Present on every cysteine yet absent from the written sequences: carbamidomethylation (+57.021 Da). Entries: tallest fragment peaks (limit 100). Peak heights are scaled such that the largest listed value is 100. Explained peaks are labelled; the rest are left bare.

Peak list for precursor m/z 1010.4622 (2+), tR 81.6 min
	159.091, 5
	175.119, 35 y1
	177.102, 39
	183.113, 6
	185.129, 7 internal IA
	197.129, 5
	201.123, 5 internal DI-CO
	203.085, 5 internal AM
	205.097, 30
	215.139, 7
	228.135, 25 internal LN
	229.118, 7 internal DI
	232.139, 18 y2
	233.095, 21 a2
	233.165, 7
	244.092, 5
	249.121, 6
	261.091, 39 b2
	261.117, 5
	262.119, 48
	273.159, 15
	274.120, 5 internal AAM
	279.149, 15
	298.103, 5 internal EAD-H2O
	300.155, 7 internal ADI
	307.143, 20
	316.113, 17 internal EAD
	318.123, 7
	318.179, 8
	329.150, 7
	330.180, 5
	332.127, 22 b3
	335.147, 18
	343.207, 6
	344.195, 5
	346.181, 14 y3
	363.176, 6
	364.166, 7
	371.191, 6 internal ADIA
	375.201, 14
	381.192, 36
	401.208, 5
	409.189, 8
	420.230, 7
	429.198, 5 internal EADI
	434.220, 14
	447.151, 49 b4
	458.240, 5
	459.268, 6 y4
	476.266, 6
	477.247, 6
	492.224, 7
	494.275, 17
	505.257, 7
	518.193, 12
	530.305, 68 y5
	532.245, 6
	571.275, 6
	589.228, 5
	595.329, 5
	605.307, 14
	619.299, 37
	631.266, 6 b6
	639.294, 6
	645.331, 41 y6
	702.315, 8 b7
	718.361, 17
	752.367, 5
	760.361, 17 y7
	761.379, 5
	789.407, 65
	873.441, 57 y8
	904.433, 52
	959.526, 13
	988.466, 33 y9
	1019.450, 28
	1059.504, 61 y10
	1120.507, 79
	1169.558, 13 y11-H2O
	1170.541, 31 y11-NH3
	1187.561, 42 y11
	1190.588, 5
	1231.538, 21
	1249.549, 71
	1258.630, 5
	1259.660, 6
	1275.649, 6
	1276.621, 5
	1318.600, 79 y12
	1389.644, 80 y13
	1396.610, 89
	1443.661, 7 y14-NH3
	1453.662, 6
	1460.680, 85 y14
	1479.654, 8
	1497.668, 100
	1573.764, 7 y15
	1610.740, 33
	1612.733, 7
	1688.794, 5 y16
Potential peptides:
1. MEADIAAMQADLDDALNGR, probability 99%
Molecular formula: C81H134N24O32S2
Theoretical neutral mass: 2018.9037 Da
Mass error: +3.0 ppm

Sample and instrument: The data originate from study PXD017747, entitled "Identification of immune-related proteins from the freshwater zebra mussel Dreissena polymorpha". The sample was sourced from Dreissena polymorpha. The protease used was trypsin. Note that the instrument was Q Exactive HF.